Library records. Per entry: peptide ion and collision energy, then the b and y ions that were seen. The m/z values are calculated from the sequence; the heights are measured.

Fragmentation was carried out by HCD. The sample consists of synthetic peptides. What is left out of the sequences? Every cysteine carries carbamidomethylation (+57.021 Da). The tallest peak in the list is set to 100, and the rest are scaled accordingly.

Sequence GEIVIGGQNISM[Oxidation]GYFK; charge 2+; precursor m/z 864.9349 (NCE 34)
147.1128 ... 8 <y1>
187.0713 ... 25 <b2>
294.1812 ... 10 <y2>
300.1554 ... 100 <b3>
399.2238 ... 33 <b4>
457.2445 ... 5 <y3>
512.3079 ... 3 <b5>
514.2660 ... 16 <y4>
661.3014 ... 6 <y5>
665.8267 ... 2 <y12++>
748.3334 ... 23 <y6>
861.4175 ... 4 <y7>
975.4604 ... 8 <y8>
1103.5190 ... 2 <y9>
1160.5405 ... 11 <y10>
1217.5619 ... 43 <y11>
1330.6460 ... 17 <y12>
1429.7144 ... 4 <y13>

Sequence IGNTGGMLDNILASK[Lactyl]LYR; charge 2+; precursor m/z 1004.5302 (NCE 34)
171.1128 ... 10 <b2>
175.1190 ... 37 <y1>
285.1557 ... 14 <b3>
338.1823 ... 20 <y2>
386.2034 ... 7 <b4>
451.2664 ... 19 <y3>
631.2868 ... 5 <b7>
651.3824 ... 13 <y4>
738.4145 ... 43 <y5>
744.3709 ... 3 <b8>
809.4516 ... 66 <y6>
859.3978 ... 3 <b9>
922.5356 ... 97 <y7>
973.4407 ... 5 <b10>
1035.6198 ... 30 <y8>
1086.5248 ... 4 <b11>
1149.6626 ... 68 <y9>
1264.6896 ... 100 <y10>
1377.7737 ... 78 <y11>
1508.8141 ... 23 <y12>
1565.8356 ... 33 <y13>
1622.8571 ... 46 <y14>
1723.9048 ... 9 <y15>
1837.9476 ... 3 <y16>

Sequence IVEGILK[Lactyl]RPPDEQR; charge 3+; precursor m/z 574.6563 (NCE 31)
175.1190 ... 40 <y1>
213.1598 ... 21 <b2>
303.1775 ... 13 <y2>
342.2024 ... 2 <b3>
371.1799 ... 1 <y6++>
432.2201 ... 12 <y3>
449.2305 ... 5 <y7++>
512.3079 ... 1 <b5>
547.2471 ... 1 <y4>
549.2885 ... 6 <y8++>
605.8306 ... 8 <y9++>
644.2998 ... 1 <y5>
662.3726 ... 3 <y10++>
690.8834 ... 49 <y11++>
710.3958 ... 1 <b12++>
741.3526 ... 12 <y6>
755.4046 ... 100 <y12++>
774.4250 ... 1 <b13++>
804.9388 ... 22 <y13++>

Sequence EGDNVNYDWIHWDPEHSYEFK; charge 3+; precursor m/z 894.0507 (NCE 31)
147.1128 ... 100 <y1>
294.1812 ... 75 <y2>
302.0983 ... 67 <b3>
416.1412 ... 23 <b4>
423.2238 ... 22 <y3>
515.2096 ... 46 <b5>
518.7404 ... 43 <y8++>
576.2538 ... 15 <y9++>
586.2871 ... 43 <y4>
629.2526 ... 9 <b6>
669.2935 ... 10 <y10++>
673.3192 ... 35 <y5>
737.8229 ... 48 <y11++>
765.3259 ... 9 <b12++>
792.3159 ... 5 <b7>
794.3650 ... 5 <y12++>
810.3781 ... 58 <y6>
822.8393 ... 2 <b13++>
887.4046 ... 30 <y13++>
944.9181 ... 30 <y14++>
1026.4497 ... 49 <y15++>
1036.4734 ... 92 <y8>
1047.9325 ... 6 <b17++>
1083.4712 ... 60 <y16++>
1093.4221 ... 16 <b9>
1133.0055 ... 28 <y17++>
1151.5004 ... 42 <y9>
1190.0269 ... 21 <y18++>
1247.5404 ... 6 <y19++>
1276.0511 ... 2 <y20++>
1337.5797 ... 72 <y10>
1343.5651 ... 12 <b11>
1474.6385 ... 27 <y11>
1587.7227 ... 2 <y12>
1870.7667 ... 3 <b15>

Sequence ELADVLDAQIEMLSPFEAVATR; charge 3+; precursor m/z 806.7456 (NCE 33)
175.1190 ... 37 <y1>
243.1339 ... 32 <b2>
276.1666 ... 6 <y2>
347.2037 ... 13 <y3>
429.1980 ... 9 <b4>
445.7402 ... 18 <y8++>
446.2722 ... 6 <y4>
517.3093 ... 23 <y5>
528.2664 ... 19 <b5>
646.3519 ... 14 <y6>
756.3774 ... 9 <b7>
793.4203 ... 21 <y7>
827.4146 ... 12 <b8>
890.4730 ... 100 <y8>
955.4731 ... 15 <b9>
977.5051 ... 74 <y9>
1068.5571 ... 10 <b10>
1090.5891 ... 48 <y10>
1197.5997 ... 11 <b11>
1221.6296 ... 15 <y11>
1350.6722 ... 70 <y12>

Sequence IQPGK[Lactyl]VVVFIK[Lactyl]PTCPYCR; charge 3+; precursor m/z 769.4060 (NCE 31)
175.1190 ... 47 <y1>
242.1499 ... 100 <b2>
298.6738 ... 3 <b5++>
339.2027 ... 7 <b3>
397.7422 ... 26 <b7++>
447.2764 ... 34 <b8++>
520.8106 ... 3 <b9++>
577.2601 ... 3 <y8++>
596.3402 ... 15 <b5>
695.4086 ... 30 <b6>
707.3363 ... 1 <y10++>
776.4609 ... 12 <b13++>
794.4771 ... 58 <b7>
893.5455 ... 15 <b8>
984.5077 ... 7 <y15++>
1040.6139 ... 64 <b9>
1153.6980 ... 19 <b10>
1266.5969 ... 7 <y9>
1353.8141 ... 4 <b11>
1512.7338 ... 7 <y11>

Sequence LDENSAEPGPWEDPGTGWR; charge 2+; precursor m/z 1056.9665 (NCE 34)
175.1190 ... 5 <y1>
229.1183 ... 6 <b2>
358.1609 ... 4 <b3>
361.1983 ... 1 <y2>
418.2197 ... 4 <y3>
472.2038 ... 2 <b4>
519.2674 ... 2 <y4>
559.2358 ... 3 <b5>
600.7753 ... 2 <y10++>
630.2729 ... 1 <b6>
673.3416 ... 100 <y6>
677.8124 ... 4 <y12++>
759.3156 ... 1 <b7>
788.3686 ... 5 <y7>
917.4112 ... 3 <y8>
1103.4905 ... 2 <y9>
1200.5432 ... 6 <y10>
1257.5647 ... 5 <y11>
1354.6174 ... 59 <y12>
1483.6600 ... 3 <y13>
1554.6971 ... 2 <y14>
1641.7292 ... 1 <y15>

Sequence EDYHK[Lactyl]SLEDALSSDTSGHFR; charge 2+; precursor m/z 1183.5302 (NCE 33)
175.1190 ... 37 <y1>
245.0768 ... 7 <b2>
322.1874 ... 12 <y2>
459.2463 ... 10 <y3>
516.2678 ... 11 <y4>
545.1990 ... 64 <b4>
603.2997 ... 10 <y5>
704.3475 ... 73 <y6>
745.3151 ... 61 <b5>
819.3744 ... 12 <y7>
832.3472 ... 28 <b6>
906.4064 ... 24 <y8>
911.4343 ... 4 <y16++>
945.4312 ... 16 <b7>
979.9637 ... 21 <y17++>
993.4385 ... 66 <y9>
1061.4955 ... 15 <y18++>
1074.4739 ... 10 <b8>
1106.5225 ... 34 <y10>
1119.0089 ... 4 <y19++>
1177.5596 ... 92 <y11>
1189.5007 ... 24 <b9>
1260.5378 ... 16 <b10>
1292.5865 ... 51 <y12>
1373.6219 ... 6 <b11>
1421.6292 ... 55 <y13>
1460.6539 ... 6 <b12>
1534.7133 ... 34 <y14>
1621.7452 ... 100 <y15>
1662.7129 ... 5 <b14>
1821.8613 ... 38 <y16>

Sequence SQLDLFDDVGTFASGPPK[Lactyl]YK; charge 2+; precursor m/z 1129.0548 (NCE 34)
147.1128 ... 9 <y1>
216.0979 ... 94 <b2>
310.1761 ... 12 <y2>
329.1819 ... 15 <b3>
444.2089 ... 35 <b4>
510.2922 ... 6 <y3>
557.2930 ... 13 <b5>
607.3450 ... 23 <y4>
704.3978 ... 100 <y5>
761.4192 ... 56 <y6>
848.4512 ... 51 <y7>
919.4883 ... 28 <y8>
1066.5568 ... 19 <y9>
1167.6045 ... 14 <y10>
1224.6259 ... 69 <y11>
1323.6943 ... 17 <y12>
1438.7213 ... 17 <y13>
1553.7482 ... 18 <y14>
1700.8167 ... 17 <y15>

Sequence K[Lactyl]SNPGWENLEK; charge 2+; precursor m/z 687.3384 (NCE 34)
147.1128 ... 44 <y1>
288.1554 ... 29 <b2>
389.2395 ... 5 <y3>
402.1983 ... 34 <b3>
486.7429 ... 17 <y8++>
503.2824 ... 12 <y4>
632.3250 ... 18 <y5>
818.4043 ... 7 <y6>
875.4258 ... 17 <y7>
972.4785 ... 100 <y8>
1086.5215 ... 20 <y9>
1173.5535 ... 16 <y10>

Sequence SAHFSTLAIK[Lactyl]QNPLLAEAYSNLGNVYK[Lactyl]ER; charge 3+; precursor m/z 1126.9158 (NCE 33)
175.1190 ... 39 <y1>
296.1353 ... 15 <b3>
304.1616 ... 20 <y2>
443.2037 ... 5 <b4>
504.2776 ... 33 <y3>
530.2358 ... 6 <b5>
564.8060 ... 4 <b10++>
631.2834 ... 16 <b6>
667.3409 ... 42 <y4>
685.8568 ... 16 <b12++>
734.3832 ... 13 <b13++>
744.3675 ... 21 <b7>
766.4094 ... 15 <y5>
790.9252 ... 8 <b14++>
815.4046 ... 65 <b8>
880.4523 ... 22 <y6>
882.9858 ... 4 <b16++>
928.4887 ... 51 <b9>
937.4738 ... 100 <y7>
1050.5579 ... 32 <y8>
1128.6047 ... 28 <b10>
1164.6007 ... 43 <y9>
1251.6328 ... 72 <y10>
1256.6633 ... 17 <b11>
1370.7063 ... 30 <b12>
1414.6962 ... 64 <y11>
1485.7333 ... 36 <y12>
1580.8431 ... 7 <b14>
1614.7759 ... 27 <y13>
1685.8130 ... 31 <y14>
1798.8970 ... 12 <y15>

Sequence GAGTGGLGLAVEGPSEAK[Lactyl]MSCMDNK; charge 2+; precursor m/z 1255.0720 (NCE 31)
147.1128 ... 17 <y1>
186.0873 ... 7 <b3>
261.1557 ... 97 <y2>
287.1350 ... 7 <b4>
344.1565 ... 10 <b5>
376.1827 ... 40 <y3>
401.1779 ... 5 <b6>
507.2231 ... 45 <y4>
514.2620 ... 30 <b7>
571.2834 ... 63 <b8>
684.3675 ... 66 <b9>
755.4046 ... 88 <b10>
763.8178 ... 3 <y13++>
812.9125 ... 7 <b18++>
854.4730 ... 66 <b11>
878.4327 ... 8 <b19++>
885.3263 ... 2 <y7>
983.5156 ... 51 <b12>
1040.5371 ... 30 <b13>
1083.4974 ... 4 <y20++>
1137.5898 ... 4 <b14>
1353.6644 ... 1 <b16>
1424.7015 ... 9 <b17>
1526.6284 ... 100 <y13>
1624.8177 ... 1 <b18>
1995.8821 ... 10 <y18>

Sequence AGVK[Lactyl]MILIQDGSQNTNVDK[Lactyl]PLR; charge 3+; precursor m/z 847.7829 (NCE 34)
129.0659 ... 3 <b2>
175.1190 ... 52 <y1>
228.1343 ... 10 <b3>
288.2030 ... 10 <y2>
385.2558 ... 100 <y3>
428.2504 ... 28 <b4>
559.2908 ... 38 <b5>
585.3719 ... 87 <y4>
672.3749 ... 48 <b6>
700.3988 ... 73 <y5>
700.8600 ... 4 <y12++>
785.4590 ... 33 <b7>
799.4672 ... 29 <y6>
878.9448 ... 3 <y15++>
898.5430 ... 12 <b8>
913.5101 ... 52 <y7>
1014.5579 ... 40 <y8>
1128.6007 ... 51 <y9>
1256.6593 ... 13 <y10>
1343.6914 ... 4 <y11>
1400.7129 ... 14 <y12>
1515.7397 ... 15 <y13>
1643.7983 ... 3 <y14>

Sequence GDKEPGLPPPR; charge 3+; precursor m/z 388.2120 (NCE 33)
173.0557 ... 8 <b2>
175.1190 ... 76 <y1>
185.1159 ... 4 <y3++>
233.6423 ... 36 <y4++>
272.1717 ... 24 <y2>
301.1506 ... 9 <b3>
369.2245 ... 72 <y3>
430.1932 ... 12 <b4>
466.2773 ... 100 <y4>
527.2460 ... 3 <b5>
584.2675 ... 18 <b6>
697.3515 ... 6 <b7>